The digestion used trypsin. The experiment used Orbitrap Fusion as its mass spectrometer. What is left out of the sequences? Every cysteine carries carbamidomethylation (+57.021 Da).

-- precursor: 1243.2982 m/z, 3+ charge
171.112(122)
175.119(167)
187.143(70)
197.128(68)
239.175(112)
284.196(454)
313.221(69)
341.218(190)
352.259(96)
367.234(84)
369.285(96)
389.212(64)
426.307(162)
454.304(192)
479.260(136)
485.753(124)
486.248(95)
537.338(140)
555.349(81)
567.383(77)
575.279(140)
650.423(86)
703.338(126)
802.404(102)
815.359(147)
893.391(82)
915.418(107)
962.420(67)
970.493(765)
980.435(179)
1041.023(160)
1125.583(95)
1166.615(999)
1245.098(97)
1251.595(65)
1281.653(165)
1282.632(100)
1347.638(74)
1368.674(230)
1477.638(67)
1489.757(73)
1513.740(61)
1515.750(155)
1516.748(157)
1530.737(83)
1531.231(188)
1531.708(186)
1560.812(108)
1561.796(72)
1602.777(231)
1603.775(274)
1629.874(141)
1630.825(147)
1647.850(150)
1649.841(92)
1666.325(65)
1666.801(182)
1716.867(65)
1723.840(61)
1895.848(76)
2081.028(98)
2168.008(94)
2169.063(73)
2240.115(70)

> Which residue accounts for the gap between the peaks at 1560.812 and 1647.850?
The peaks are 87.038 apart, matching serine (S) with residue mass 87.032.

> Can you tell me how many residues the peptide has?
It has 36 residues.

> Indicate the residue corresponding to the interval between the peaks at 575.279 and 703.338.
For a gap of 128.059, the match is glutamine (Q), with residue mass 128.059.

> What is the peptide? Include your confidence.
1) IGLIGLTPEDTHELASPGPNISFSDPVPAVQGEVDR (very strong, 99%)

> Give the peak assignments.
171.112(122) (b2)
175.119(167) (y1)
187.143(70) (?)
197.128(68) (internal PV)
239.175(112) (?)
284.196(454) (b3)
313.221(69) (?)
341.218(190) (internal GLIG)
352.259(96) (?)
367.234(84) (internal VPAV)
369.285(96) (?)
389.212(64) (y3)
426.307(162) (a5)
454.304(192) (b5)
479.260(136) (internal PGPNI)
485.753(124) (y9++)
486.248(95) (?)
537.338(140) (?)
555.349(81) (?)
567.383(77) (b6)
575.279(140) (y5)
650.423(86) (b7-H2O)
703.338(126) (y6)
802.404(102) (y7)
815.359(147) (?)
893.391(82) (?)
915.418(107) (?)
962.420(67) (?)
970.493(765) (y9)
980.435(179) (?)
1041.023(160) (y20++)
1125.583(95) (?)
1166.615(999) (y11)
1245.098(97) (?)
1251.595(65) (?)
1281.653(165) (y12)
1282.632(100) (?)
1347.638(74) (?)
1368.674(230) (y13)
1477.638(67) (?)
1489.757(73) (?)
1513.740(61) (?)
1515.750(155) (y14)
1516.748(157) (y14 iso1)
1530.737(83) (y29++)
1531.231(188) (y29++ iso1)
1531.708(186) (?)
1560.812(108) (b15)
1561.796(72) (?)
1602.777(231) (y15)
1603.775(274) (y15 iso1)
1629.874(141) (b16-H2O)
1630.825(147) (?)
1647.850(150) (b16)
1649.841(92) (?)
1666.325(65) (y32++)
1666.801(182) (?)
1716.867(65) (?)
1723.840(61) (?)
1895.848(76) (?)
2081.028(98) (y20)
2168.008(94) (?)
2169.063(73) (?)
2240.115(70) (?)